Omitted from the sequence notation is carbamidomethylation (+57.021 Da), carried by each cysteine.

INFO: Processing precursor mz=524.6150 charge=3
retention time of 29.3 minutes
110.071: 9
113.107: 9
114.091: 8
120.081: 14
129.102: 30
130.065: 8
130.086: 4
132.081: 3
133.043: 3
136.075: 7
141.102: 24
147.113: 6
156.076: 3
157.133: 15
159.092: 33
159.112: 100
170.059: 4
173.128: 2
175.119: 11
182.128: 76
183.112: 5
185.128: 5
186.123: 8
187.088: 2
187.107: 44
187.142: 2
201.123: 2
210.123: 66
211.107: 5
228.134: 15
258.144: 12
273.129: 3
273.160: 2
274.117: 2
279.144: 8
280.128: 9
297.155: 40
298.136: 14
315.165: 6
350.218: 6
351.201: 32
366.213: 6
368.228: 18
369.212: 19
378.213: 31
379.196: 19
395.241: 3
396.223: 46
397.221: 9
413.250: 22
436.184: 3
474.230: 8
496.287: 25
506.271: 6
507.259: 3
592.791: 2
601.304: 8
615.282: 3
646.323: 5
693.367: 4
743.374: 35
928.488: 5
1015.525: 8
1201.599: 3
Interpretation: SVAIWSGKPPICEK [near certain, 99%]
Modified residues: only the fixed ones; Elemental formula: C71H114N18O20S; Monoisotopic mass: 1570.8177 Da; Precursor error: +3.4 ppm; From protein: Membrane cofactor protein (CD46, P15529); Species: Homo sapiens; Precursor neutral mass: 1570.823 Da
Peak identities: 159.11 -> a2; 187.11 -> b2; 743.37 -> y6; 159.09 -> W immonium; 129.10 -> y1-H2O; 258.14 -> b3; 1015.53 -> y9; 601.30 -> y10²⁺; 147.11 -> y1; 928.49 -> y8; 646.32 -> y5; 693.37 -> y12²⁺; 130.09 -> y1-NH3; 436.18 -> y3; 1201.60 -> y10; 133.04 -> C(cam) immonium; 592.79 -> y10-NH3²⁺

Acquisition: The sample was prepared from Homo sapiens. Sample details: material: urine; clinical group: healthy; extract: protein fraction (ultrafiltration retentate, digested); fraction: fraction 6; method: LC-MS/MS, Q Exactive. Fragmentation was carried out by HCD.